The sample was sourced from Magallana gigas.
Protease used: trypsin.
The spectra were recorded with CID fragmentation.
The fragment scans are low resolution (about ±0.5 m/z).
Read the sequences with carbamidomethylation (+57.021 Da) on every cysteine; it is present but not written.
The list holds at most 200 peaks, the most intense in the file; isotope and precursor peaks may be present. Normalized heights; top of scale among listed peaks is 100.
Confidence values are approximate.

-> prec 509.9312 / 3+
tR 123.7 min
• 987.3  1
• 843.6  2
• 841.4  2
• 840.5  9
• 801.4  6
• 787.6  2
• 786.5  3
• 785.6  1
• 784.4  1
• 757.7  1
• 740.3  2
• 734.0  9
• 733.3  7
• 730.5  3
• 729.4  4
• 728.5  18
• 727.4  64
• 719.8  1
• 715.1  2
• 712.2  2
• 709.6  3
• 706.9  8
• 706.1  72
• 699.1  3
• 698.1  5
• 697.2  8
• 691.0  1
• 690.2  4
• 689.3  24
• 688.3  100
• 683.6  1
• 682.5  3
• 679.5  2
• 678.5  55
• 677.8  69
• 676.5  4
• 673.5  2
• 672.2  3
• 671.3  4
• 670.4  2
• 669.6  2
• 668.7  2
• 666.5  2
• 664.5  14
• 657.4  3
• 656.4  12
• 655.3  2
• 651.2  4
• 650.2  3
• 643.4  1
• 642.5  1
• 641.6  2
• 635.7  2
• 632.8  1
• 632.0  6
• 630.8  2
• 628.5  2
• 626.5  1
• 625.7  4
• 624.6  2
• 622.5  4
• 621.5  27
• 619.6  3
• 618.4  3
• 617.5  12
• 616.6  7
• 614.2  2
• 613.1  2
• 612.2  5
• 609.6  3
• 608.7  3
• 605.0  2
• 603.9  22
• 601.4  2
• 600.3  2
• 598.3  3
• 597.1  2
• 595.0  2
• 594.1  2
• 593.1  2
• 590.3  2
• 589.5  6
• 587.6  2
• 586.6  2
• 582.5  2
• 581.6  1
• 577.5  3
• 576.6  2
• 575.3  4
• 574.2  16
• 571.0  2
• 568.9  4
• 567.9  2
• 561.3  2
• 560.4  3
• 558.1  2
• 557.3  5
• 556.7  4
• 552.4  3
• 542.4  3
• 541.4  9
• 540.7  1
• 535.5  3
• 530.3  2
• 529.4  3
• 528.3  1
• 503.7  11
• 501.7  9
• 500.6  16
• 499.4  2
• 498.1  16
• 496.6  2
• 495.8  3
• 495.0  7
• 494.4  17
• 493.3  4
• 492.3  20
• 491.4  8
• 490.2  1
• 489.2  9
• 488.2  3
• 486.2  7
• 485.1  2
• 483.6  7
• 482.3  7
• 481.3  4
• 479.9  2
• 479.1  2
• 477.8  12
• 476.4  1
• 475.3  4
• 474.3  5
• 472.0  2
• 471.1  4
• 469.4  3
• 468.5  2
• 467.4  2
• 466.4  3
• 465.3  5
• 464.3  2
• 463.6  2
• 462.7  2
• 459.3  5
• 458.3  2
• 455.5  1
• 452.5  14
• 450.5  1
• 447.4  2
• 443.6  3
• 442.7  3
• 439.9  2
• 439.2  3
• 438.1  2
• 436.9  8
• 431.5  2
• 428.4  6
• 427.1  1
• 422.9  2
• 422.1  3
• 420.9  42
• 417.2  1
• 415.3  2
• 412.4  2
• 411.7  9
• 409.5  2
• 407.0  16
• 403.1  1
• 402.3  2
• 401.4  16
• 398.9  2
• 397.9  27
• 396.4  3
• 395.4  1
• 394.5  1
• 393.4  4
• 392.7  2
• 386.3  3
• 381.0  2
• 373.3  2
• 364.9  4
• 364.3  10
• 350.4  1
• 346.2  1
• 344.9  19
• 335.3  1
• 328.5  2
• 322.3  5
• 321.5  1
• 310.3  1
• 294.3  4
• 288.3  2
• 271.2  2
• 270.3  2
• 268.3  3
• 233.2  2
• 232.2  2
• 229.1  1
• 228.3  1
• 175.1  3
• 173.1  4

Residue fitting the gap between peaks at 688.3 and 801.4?
The two peaks differ by 113.1; this matches leucine or isoleucine (L/I), residue mass 113.1.

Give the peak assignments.
y2: 175.1
y3: 322.3
y6^2+: 344.9
b7^2+: 364.3
y7^2+: 401.4
b8-H2O^2+: 411.7
b8^2+: 420.9
y8^2+: 436.9
y4: 459.3
b9^2+: 477.8
y9^2+: 494.4
b5: 541.4
b5 M+1: 542.4
y5: 574.2
y5 M+1: 575.3
b11^2+: 603.9
b6: 656.4
b6 M+1: 657.4
b12^2+: 677.8
y6: 688.3
y6 M+1: 689.3
b13^2+: 706.1
b7: 727.4
b7 M+1: 728.5
y7: 801.4
b8: 840.5
b8 M+1: 841.4

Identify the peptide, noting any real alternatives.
{"KADLIDAINDHFGV": "99%"}

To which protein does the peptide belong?
DNA helicase (A0A8W8NM60), residues 608 to 621 (shared; other genes: 7).

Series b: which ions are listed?
b5, b6, b7, b8, b9, b11, b12 and b13.

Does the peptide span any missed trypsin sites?
1 missed: after K1.

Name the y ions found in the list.
y2, y3, y4, y5, y6, y7, y8 and y9.